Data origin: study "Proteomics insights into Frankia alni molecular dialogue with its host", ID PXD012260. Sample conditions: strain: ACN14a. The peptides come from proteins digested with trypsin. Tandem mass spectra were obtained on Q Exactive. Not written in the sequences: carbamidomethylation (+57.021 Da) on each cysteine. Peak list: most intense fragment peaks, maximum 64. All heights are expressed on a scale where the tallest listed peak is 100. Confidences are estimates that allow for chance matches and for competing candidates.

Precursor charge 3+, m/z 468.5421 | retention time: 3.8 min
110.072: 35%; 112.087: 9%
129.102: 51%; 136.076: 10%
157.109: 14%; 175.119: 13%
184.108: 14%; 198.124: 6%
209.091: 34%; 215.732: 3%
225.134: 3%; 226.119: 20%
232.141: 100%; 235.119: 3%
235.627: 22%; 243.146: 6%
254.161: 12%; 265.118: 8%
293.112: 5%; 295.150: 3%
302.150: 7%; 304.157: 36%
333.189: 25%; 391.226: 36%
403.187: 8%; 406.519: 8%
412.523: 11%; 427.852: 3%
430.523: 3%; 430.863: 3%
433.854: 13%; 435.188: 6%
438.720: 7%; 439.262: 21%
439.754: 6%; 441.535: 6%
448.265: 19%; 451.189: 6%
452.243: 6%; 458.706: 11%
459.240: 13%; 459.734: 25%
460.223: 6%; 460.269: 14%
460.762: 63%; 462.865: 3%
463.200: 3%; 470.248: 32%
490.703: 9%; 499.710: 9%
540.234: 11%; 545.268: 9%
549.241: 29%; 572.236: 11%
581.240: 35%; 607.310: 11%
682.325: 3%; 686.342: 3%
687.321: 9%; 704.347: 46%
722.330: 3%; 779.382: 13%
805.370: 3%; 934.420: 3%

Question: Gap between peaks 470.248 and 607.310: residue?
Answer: Here the gap is 137.062, a match for histidine (H) with its residue mass of 137.059.

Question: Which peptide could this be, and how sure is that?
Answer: NKYEM[Oxidation]DHHTGR
Confidence: very high

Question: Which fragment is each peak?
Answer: 175.119 [y1], 232.141 [y2], 333.189 [y3], 470.248 [y4], 235.627 [y4(2+)], 607.310 [y5], 304.157 [y5(2+)], 722.330 [y6], 435.188 [y7(2+)], 499.710 [y8(2+)], 581.240 [y9(2+)], 243.146 [b2], 157.109 [y1-H2O], 295.150 [y5-H2O(2+)], 805.370 [y7-CH4SO], 403.187 [y7-CH4SO(2+)], 934.420 [y8-CH4SO], 490.703 [y8-H2O(2+)], 549.241 [y9-CH4SO(2+)], 572.236 [y9-H2O(2+)], 225.134 [b2-H2O], 226.119 [b2-NH3], 462.865 [prec-NH3(3+)], 265.118 [int. YE-CO], 293.112 [int. YE], 110.072 [imm. H], 112.087 [imm. R-NH3], 136.076 [imm. Y], 463.200 [prec-NH3(3+) isotope]
Probably mixed in: RPHPTDGR, 2+, precursor 468.24. Ions: 254.161 [b2], 545.268 [y5], 682.325 [y6], 704.347 [b6], 779.382 [y7]